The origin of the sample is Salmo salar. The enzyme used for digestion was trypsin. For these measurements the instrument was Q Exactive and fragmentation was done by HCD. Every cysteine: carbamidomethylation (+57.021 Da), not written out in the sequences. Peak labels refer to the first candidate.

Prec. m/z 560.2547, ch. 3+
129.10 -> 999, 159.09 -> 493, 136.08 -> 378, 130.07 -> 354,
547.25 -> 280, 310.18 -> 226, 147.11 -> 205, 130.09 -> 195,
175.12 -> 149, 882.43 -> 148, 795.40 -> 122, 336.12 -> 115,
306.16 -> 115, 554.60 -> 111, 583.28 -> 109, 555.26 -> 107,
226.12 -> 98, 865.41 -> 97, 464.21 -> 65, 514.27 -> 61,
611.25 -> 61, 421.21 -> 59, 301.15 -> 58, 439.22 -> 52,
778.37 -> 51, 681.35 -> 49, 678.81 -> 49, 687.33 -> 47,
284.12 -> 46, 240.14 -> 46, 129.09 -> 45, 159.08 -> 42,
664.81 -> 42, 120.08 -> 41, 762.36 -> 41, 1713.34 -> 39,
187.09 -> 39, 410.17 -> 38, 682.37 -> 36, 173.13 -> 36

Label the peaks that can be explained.
147.11 is y(1), 310.18 is y(2), 439.22 is y(3), 681.35 is y(5), 795.40 is y(6), 882.43 is y(7), 301.15 is b(3), 464.21 is b(4), 611.25 is b(5), 129.10 is y(1)-H2O, 130.09 is y(1)-NH3, 421.21 is y(3)-H2O, 778.37 is y(6)-NH3, 865.41 is y(7)-NH3, 284.12 is b(3)-NH3, 547.25 is b(5)-CH4SO, 336.12 is internal-GDY, 136.08 is Y immonium, 159.09 is W immonium

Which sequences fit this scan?
* KGDYM[+15.9949]WSNNKEYK (prob. 0.99)

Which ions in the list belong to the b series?
b3, b4 and b5.

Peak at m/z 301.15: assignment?
m/z: 301.15 | Ion: b(3) | Description: the first 3 residues (KGD), charge 1+

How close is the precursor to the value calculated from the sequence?
The m/z calculates to 560.2558, so the error is -2.0 ppm.

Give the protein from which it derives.
Mannose-specific lectin (LOC106597230, A0A1S3QW80), residues 14 to 26.